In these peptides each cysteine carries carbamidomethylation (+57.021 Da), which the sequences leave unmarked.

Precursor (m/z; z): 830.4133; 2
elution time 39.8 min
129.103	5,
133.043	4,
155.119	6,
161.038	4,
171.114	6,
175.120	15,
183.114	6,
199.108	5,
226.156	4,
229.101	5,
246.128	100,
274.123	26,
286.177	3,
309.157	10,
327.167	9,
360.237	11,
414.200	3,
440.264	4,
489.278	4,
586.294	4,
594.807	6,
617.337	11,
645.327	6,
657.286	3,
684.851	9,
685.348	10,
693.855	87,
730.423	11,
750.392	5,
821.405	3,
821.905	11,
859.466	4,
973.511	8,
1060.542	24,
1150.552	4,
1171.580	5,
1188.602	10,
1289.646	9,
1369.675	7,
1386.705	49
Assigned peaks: y1 = 175.120, y3 = 360.237, y4 = 489.278, y5 = 617.337, y6 = 730.423, y7 = 859.466, y8 = 973.511, y9 = 1060.542, y10 = 1188.602, y10²⁺ = 594.807, y11 = 1289.646, y11²⁺ = 645.327, y12 = 1386.705, y12²⁺ = 693.855, y13²⁺ = 750.392, b2 = 274.123, y10-NH3 = 1171.580, y10-NH3²⁺ = 586.294, y12-NH3 = 1369.675, y12-H2O²⁺ = 684.851, y12-NH3²⁺ = 685.348, a1 = 133.043, a2 = 246.128, precursor-H2O²⁺ = 821.405, precursor-NH3²⁺ = 821.905, internal-PT-CO = 171.114, internal-PT = 199.108, internal-PTQ-H2O = 309.157, internal-PTQ = 327.167, internal-PTQS = 414.200, internal-PTQSNE = 657.286
Best candidate: CLPTQSNEIQEGKR - almost certain
Modifications: only the fixed ones
Chemical formula: C67H114N22O25S
Monoisotopic mass: 1658.8046 Da
Matched intensity: 92%
Cleavages seen: 12 of 13
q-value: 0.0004
Peptide ends: one end was not made by the enzyme
Residues the ladder does not order: G12-K13

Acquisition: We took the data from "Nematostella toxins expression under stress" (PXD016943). The biological material was derived from Nematostella vectensis. Conditions of this sample: material: whole polyps (3 females pooled); strain: North Carolina population; treatment: control (20 °C, normal conditions). The protease used was trypsin. Note that the data were acquired on Q Exactive with HCD fragmentation.